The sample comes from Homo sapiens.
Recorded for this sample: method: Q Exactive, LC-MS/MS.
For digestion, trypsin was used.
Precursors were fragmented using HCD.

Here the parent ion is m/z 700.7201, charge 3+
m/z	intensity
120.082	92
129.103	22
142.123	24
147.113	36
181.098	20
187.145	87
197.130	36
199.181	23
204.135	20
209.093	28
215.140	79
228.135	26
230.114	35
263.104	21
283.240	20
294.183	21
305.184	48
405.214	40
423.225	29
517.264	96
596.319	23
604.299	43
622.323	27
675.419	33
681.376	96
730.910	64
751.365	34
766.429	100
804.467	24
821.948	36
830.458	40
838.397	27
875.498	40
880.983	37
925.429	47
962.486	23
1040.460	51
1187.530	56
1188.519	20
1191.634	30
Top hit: EPLTQAVGLSTQAEGTRTLK
Probability correct: 99%
Error: +7.7 ppm
Matched intensity: 42%
Cleavages seen: 10 of 19
From protein: Nucleoporin NUP188 (NUP188, Q5SRE5)
Residues: 1629-1648
Taxon: Homo sapiens
Measured neutral mass: 2099.138 Da
Order not fixed by the main ion series: E1-L3, G8-L9, S10-Q12, G15-L19
Identified fragments: y1 (147.113), y6 (675.419), y7 (804.467), y8 (875.498), y11 (1191.634), y11++ (596.319), y13++ (681.376), y14++ (730.910), y15++ (766.429), y16++ (830.458), y17++ (880.983), y1-H2O (129.103), y16-NH3++ (821.948), b2-H2O (209.093), b4-H2O (423.225), b6-H2O (622.323), internal-AVG (228.135)